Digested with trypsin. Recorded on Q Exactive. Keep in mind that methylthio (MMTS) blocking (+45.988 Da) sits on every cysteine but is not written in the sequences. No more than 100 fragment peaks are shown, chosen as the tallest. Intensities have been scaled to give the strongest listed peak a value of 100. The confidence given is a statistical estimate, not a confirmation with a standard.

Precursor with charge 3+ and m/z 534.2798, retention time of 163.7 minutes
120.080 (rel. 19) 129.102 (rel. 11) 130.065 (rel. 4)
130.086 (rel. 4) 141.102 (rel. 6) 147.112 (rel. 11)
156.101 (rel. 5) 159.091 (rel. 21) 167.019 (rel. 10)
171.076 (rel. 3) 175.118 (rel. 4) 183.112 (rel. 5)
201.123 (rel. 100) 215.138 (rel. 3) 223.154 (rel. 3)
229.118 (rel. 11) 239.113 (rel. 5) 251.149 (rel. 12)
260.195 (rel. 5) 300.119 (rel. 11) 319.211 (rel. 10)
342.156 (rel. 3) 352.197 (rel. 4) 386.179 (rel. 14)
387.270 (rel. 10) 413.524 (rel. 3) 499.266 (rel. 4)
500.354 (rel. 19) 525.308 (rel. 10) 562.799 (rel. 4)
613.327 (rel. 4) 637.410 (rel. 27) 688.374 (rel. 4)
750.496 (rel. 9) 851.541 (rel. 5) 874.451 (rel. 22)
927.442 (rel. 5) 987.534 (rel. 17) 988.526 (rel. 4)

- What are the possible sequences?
  DLFTHLWNQWLK [secure, 99%]

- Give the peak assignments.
  147.112: y1 +K; 260.195: y2 +L; 688.374: y5 +NQW; 874.451: y6 +W; 987.534: y7 +L; 562.799: y8^2+ +H; 613.327: y9^2+ +T; 229.118: b2 +DL; 129.102: y1-H2O; 130.086: y1-NH3; 201.123: a2; 223.154: HL-CO internal; 239.113: TH internal; 251.149: HL internal; 352.197: THL internal; 386.179: FTH internal; 499.266: LFTH internal; 120.080: imm(F); 159.091: imm(W)

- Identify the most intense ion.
  It is a2 at m/z 201.123: the first 2 residues (DL), charge 1+, minus CO.